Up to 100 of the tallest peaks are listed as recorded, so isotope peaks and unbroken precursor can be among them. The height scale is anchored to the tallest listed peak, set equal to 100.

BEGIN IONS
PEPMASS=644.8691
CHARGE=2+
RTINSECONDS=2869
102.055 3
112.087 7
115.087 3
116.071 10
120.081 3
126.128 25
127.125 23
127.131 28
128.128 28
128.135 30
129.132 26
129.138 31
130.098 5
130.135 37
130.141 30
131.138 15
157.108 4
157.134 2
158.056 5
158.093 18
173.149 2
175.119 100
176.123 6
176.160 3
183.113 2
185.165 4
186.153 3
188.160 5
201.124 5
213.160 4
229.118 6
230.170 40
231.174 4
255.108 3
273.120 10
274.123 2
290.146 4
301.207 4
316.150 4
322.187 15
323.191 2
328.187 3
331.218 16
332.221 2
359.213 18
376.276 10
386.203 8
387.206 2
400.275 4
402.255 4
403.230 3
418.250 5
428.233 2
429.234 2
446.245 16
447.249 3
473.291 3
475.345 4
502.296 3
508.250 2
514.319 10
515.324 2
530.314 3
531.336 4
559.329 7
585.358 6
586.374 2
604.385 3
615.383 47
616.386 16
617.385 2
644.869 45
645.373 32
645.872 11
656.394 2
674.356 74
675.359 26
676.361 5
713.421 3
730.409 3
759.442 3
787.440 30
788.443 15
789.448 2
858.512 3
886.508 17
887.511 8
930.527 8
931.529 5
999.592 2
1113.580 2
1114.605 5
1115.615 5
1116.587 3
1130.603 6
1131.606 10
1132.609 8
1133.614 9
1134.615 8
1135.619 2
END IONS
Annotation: 175.12 = y1 +R, 290.15 = y2 +D, 403.23 = y3 +L, 502.30 = y4 +V, 615.38 = y5 +L, 730.41 = y6 +D, 930.53 = y8 +SI, 359.21 = b1 +[+229.1629]-E, 446.25 = b2 +S, 559.33 = b3 +I, 674.36 = b4 +D, 787.44 = b5 +L, 886.51 = b6 +V, 999.59 = b7 +L, 157.11 = y1-18, 158.09 = y1-17, 273.12 = y2-17, 386.20 = y3-17, 428.23 = b2-18, 331.22 = a1, 418.25 = a2, 531.34 = a3, 759.44 = a5, 858.51 = a6, 644.87 = precursor(2+), 183.11 = internal-SI-18, 185.17 = internal-LV-28, 201.12 = internal-SI, 213.16 = internal-LV, 229.12 = internal-ID, 316.15 = internal-SID, 328.19 = internal-DLV, 429.23 = internal-SIDL, 102.06 = E immonium, 112.09 = R-17 immonium, 230.17 = whole tag, 126.13 = reporter ion, 127.13 = reporter ion, 127.13 = reporter ion, 128.13 = reporter ion, 128.14 = reporter ion, 129.13 = reporter ion, 129.14 = reporter ion, 130.14 = reporter ion, 130.14 = reporter ion, 131.14 = reporter ion, 176.12 = y1 iso1, 231.17 = whole tag iso1, 274.12 = y2-17 iso1, 332.22 = a1 iso1, 387.21 = y3-17 iso1, 447.25 = b2 iso1, 616.39 = y5 iso1, 617.39 = y5 iso2, 645.37 = precursor(2+) iso1, 645.87 = precursor(2+) iso2, 675.36 = b4 iso1, 676.36 = b4 iso2, 788.44 = b5 iso1, 789.45 = b5 iso2, 887.51 = b6 iso1, 931.53 = y8 iso1
Shortlist: {"[+229.1629]-ESIDLVLDR": "99%"}
Modifications: a TMT 6/10/11-plex tag on the N-terminus; Formula: C53[13C]4H98N13[15N]O19; Calculated mass: 1287.7237 Da; Share of listed intensity explained: 84%; Bond coverage: 8 of 8; Species: Mus musculus; Observed mass: 1287.724 Da

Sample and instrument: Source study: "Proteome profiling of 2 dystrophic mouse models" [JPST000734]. The sample analysed here came from Mus musculus. The sample: strain: C57BL/6 background; material: tibialis anterior muscle; health: mixed: healthy and Duchenne muscular dystrophy models; time: 80 weeks of age; multiplexed genotypes: wild type, mdx, mdx52 (3 mice each); fraction: IEF fraction 08. The proteins were cleaved with trypsin. Fragmentation by HCD; spectra measured on Q Exactive.